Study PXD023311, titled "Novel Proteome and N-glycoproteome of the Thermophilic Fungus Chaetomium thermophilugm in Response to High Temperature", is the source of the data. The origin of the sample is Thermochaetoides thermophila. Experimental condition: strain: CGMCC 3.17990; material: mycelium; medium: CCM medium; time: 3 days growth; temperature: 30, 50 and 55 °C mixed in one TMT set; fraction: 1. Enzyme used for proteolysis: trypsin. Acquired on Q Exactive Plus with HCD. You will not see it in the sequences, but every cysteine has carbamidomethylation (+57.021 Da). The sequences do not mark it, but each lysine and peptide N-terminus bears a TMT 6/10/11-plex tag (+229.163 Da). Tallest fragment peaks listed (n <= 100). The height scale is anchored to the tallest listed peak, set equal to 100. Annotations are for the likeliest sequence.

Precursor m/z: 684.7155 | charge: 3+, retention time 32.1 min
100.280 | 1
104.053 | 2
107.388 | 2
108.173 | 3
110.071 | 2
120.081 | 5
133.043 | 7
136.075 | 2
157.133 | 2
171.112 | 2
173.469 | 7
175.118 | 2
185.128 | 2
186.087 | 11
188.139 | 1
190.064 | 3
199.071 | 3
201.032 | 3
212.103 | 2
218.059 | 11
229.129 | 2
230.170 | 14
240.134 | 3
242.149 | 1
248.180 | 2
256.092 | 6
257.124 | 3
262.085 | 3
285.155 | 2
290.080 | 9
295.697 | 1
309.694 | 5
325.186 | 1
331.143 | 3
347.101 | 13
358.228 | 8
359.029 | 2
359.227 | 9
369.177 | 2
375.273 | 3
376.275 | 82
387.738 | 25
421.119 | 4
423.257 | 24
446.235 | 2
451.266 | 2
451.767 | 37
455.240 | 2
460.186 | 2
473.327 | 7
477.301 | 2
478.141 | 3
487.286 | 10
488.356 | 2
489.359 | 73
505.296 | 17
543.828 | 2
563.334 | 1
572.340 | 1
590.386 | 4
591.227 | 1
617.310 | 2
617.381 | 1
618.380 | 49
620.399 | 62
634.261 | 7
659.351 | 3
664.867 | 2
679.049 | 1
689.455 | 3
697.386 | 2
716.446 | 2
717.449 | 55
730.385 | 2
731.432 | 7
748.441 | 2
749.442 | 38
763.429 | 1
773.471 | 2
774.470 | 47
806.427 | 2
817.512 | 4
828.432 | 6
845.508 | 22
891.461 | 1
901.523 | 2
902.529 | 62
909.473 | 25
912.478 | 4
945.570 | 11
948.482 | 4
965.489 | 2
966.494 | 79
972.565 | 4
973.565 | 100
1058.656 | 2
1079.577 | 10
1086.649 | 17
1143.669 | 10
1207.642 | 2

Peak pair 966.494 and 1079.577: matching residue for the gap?
The peaks are 113.083 apart, matching leucine or isoleucine (L/I) with residue mass 113.084.

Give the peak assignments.
376.275 y1 | 489.359 y2 | 620.399 y3 | 749.442 y4 | 909.473 y5 | 455.240 y5²⁺ | 966.494 y6 | 1079.577 y7 | 1207.642 y9 | 358.228 b1 | 505.296 b2 | 618.380 b3 | 717.449 b4 | 774.470 b5 | 845.508 b6 | 902.529 b7 | 973.565 b8 | 1086.649 b9 | 1143.669 b10 | 731.432 y4-H2O | 891.461 y5-H2O | 446.235 y5-H2O²⁺ | 948.482 y6-H2O | 659.351 y11-H2O²⁺ | 487.286 b2-H2O | 477.301 a2 | 590.386 a3 | 689.455 a4 | 817.512 a6 | 945.570 a8 | 1058.656 a9 | 157.133 int AI-CO | 171.112 int IG | 185.128 int AI | 186.087 int GAG | 190.064 int GC-CO | 218.059 int GC | 242.149 int GAI | 257.124 int GAGA | 262.085 int CE-CO | 285.155 int VGAG | 290.080 int CE | 331.143 int IGC | 347.101 int GCE | 421.119 int CEM | 460.186 int IGCE | 478.141 int GCEM | 104.053 imm. M | 120.081 imm. F | 133.043 imm. C(cam) | 230.170 cleaved tag

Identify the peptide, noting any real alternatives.
* QFLVGAGAIGCEMLK (99%)